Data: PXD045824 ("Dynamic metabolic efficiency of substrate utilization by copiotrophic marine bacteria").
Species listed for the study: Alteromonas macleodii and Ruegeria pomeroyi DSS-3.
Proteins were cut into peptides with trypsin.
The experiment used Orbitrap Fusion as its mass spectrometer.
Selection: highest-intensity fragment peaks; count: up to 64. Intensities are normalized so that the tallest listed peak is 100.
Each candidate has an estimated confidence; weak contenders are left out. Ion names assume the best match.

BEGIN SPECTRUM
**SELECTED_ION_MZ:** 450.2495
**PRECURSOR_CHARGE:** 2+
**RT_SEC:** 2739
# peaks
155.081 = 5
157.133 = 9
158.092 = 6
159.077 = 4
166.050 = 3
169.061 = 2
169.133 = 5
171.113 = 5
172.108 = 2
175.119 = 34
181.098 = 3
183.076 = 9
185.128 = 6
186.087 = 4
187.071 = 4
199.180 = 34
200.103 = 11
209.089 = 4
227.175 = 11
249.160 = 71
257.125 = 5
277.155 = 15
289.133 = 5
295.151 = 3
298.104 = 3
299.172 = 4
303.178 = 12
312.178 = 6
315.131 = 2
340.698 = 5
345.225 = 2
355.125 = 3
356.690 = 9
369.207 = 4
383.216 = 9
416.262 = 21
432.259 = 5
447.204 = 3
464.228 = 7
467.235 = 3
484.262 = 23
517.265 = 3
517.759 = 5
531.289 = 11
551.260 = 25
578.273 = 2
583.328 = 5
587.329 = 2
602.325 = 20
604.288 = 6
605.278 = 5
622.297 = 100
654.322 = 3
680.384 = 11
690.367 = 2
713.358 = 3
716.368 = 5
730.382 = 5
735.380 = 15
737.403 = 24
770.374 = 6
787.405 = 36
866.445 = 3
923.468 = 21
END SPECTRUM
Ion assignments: 175.119 [y1 +R]; 303.178 [y2 +Q]; 416.262 [y3 +I]; 531.289 [y4 +D]; 602.325 [y5 +A]; 158.092 [y1-17]; 169.133 [a2]
Best match: VPTADIQR
ID confidence: firm, 99%
Other possibilities: none
Formula: C38H66N12O13
Calculated monoisotopic mass: 898.4872 Da
Mass error: -3.1 ppm
Backbone bonds with an ion: 5 of 7
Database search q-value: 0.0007
Measured neutral mass: 898.484 Da
Stretches of unproven order: V1-T3
Probably co-isolated: IIAQGEGPVTAHR, charge 3, m/z 450.25; its peaks: 227.175 [b2]; 312.178 [y2]; 383.216 [y3]; 484.262 [y4]; 583.328 [y5]; 680.384 [y6]; 737.403 [y7]; 866.445 [y8]; 923.468 [y9]